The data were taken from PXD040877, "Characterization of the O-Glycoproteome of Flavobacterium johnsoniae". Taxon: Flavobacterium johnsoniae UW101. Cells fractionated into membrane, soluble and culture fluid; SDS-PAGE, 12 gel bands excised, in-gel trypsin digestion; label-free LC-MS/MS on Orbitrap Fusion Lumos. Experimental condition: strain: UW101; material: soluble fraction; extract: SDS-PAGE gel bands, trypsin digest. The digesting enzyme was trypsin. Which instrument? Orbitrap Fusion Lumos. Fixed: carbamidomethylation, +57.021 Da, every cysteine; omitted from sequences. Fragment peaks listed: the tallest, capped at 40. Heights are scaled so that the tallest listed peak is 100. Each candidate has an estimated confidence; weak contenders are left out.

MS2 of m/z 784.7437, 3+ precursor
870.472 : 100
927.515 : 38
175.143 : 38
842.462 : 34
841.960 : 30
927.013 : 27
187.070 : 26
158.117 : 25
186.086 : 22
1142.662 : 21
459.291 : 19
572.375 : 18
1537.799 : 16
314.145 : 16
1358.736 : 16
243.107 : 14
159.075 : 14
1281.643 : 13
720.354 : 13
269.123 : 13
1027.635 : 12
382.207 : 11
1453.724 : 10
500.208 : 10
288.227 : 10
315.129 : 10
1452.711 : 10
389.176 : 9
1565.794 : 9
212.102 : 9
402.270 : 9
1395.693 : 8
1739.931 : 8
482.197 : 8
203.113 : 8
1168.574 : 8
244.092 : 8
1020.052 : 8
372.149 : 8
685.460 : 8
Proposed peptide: unknown
Neutral mass: 2351.209 Da